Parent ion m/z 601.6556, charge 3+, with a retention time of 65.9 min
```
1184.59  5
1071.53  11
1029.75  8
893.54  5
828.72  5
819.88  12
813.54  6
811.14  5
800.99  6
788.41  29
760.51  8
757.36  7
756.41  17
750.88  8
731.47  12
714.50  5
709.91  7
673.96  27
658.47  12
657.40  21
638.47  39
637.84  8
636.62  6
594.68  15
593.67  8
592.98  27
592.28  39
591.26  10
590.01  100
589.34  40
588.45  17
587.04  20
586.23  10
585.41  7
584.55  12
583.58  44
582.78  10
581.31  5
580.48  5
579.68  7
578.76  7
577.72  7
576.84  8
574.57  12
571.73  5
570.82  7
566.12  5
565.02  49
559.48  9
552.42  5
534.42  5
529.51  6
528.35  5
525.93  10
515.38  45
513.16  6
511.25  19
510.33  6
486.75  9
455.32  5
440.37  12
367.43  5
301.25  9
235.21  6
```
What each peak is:
m/z 565.02: y(11)++
m/z 515.38: y(10)++
m/z 638.47: y(12)++
m/z 788.41: y(15)++
m/z 592.98: b(12)-H2O++
m/z 673.96: y(13)++
m/z 657.40: b(6)-H2O
m/z 511.25: b(5)-NH3
m/z 756.41: b(7)-H2O
m/z 658.47: b(6)-H2O M+1
m/z 731.47: y(14)++
m/z 1071.53: b(11)-H2O
m/z 486.75: y(9)++
m/z 301.25: y(5)++
m/z 1029.75: y(10)
m/z 760.51: b(15)-H2O++
m/z 709.91: b(14)-H2O++
m/z 510.33: b(5)-H2O
m/z 367.43: y(3)
m/z 714.50: y(6)
m/z 1184.59: b(12)-H2O
m/z 528.35: b(5)
Rank 1: QVNDAFVGGSNIPHTLK[Label:13C(6)]
Conf.: confident
PTMs: a heavy SILAC label on K17
Chemical formula: C73[13C]6H125N23O25
Intensity explained: 41%
Order not shown by the fragments: Q1-V2, G9-N11, P13-H14, T15-K17

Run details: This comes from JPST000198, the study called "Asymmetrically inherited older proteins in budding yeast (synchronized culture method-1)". Source organism: Saccharomyces cerevisiae. Alpha-factor G1 arrest, one synchronized cycle with stable isotope amino acid pulse labelling of new proteins, separation of mother and daughter cells, protein fractionation into up to 24 fractions, LC-MS/MS on LTQ Orbitrap. Conditions of this sample: material: mother cells; treatment: alpha-factor synchronization; time: one cell cycle after G1 release; fraction: fraction 15. Enzymatic digestion was performed using trypsin. Acquired on LTQ Orbitrap. Fragments were measured at unit resolution, so match them within 0.5 m/z.